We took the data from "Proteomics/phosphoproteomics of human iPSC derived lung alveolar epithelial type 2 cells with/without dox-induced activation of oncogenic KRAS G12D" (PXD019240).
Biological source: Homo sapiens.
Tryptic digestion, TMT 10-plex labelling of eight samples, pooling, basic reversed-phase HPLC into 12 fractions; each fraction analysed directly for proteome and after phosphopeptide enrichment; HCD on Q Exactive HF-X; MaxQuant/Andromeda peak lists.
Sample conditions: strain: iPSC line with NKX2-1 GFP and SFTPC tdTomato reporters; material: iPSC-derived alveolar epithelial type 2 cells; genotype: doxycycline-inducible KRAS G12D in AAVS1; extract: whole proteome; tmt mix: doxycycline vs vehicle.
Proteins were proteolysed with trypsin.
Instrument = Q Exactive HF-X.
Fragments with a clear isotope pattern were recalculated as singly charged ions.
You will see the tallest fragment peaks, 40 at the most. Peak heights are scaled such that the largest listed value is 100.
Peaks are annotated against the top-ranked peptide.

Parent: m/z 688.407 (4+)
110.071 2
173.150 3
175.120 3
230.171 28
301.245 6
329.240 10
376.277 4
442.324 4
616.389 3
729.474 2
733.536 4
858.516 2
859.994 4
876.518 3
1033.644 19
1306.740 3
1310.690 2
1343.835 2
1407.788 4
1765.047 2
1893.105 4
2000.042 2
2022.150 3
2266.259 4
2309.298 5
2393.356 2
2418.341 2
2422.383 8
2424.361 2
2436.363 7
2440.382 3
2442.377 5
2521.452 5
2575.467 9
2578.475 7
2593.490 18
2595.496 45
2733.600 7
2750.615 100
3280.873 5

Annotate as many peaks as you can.
y1 +K(tmt) (376.277), y2 +K(tmt) (733.536), y5 +GNE (1033.644), y8 +SAD (1306.740), y9 +T (1407.788), y10 +K(tmt) (1765.047), y11 +Q (1893.105), y12 +E (2022.150), y15 +SSI (2309.298), y16 +I (2422.383), b1 +(tmt)-V (329.240), b2 +I (442.324), b4 +SS (616.389), b5 +I (729.474), b6 +E (858.516), b8 +QK(tmt) (1343.835), a1 (301.245), p (2750.615), tag ion (230.171)

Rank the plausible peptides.
1. (tmt)-VISSIEQK(tmt)TSADGNEK(tmt)K(tmt): 99%

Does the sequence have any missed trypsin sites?
2 in total, after K8 and K16.

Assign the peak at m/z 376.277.
m/z 376.277 = y1; the last residue (K), charge 1+.

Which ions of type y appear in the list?
y1, y2, y5, y8, y9, y10, y11, y12, y15 and y16.